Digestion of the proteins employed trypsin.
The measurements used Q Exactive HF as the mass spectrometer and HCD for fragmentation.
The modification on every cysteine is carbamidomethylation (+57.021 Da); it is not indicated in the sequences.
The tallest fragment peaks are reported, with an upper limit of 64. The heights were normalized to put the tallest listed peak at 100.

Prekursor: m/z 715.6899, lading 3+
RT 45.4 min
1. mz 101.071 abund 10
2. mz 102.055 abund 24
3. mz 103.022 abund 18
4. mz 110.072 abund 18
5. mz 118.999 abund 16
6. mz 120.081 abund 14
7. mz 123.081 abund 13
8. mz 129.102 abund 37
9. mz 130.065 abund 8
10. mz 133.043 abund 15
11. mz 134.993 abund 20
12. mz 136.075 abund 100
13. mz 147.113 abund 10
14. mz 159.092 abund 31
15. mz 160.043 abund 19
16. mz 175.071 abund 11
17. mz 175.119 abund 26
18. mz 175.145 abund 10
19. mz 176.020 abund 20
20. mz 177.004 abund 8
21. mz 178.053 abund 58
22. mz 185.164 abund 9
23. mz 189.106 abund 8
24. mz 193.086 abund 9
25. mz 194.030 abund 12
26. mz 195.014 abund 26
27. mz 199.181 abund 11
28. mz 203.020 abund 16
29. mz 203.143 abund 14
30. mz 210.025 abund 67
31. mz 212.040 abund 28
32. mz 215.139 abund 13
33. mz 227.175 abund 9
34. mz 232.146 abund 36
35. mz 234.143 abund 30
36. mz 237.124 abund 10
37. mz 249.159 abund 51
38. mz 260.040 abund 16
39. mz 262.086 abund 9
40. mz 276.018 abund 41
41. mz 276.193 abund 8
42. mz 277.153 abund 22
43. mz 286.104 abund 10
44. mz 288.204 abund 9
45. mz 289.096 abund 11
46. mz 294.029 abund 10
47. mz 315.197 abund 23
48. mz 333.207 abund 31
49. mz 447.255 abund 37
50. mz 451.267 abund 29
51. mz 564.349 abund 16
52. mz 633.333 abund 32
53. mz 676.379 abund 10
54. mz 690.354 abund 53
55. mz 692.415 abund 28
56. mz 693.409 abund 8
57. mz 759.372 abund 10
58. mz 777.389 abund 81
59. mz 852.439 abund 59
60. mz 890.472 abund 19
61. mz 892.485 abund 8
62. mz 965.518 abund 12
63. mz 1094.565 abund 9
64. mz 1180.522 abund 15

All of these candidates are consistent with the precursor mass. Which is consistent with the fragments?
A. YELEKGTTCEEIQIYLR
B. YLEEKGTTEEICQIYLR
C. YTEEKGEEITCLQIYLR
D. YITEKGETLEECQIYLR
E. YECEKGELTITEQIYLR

YLEEKGTTEEICQIYLR (B). Matched b and y ions: 5 for A, 10 for B, 7 for C, 7 for D and 5 for E.

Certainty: very strong, 99%
Fragment assignments: Imm-Q 101.07; Imm-E 102.06; Imm-C(cam) 133.04; Imm-Y 136.08; y1 175.12; a2 249.16; b2 277.15; y2 288.20; y3 451.27; y4 564.35; y5 692.42; y6 852.44; y7 965.52; y8 1094.57; b10 1180.52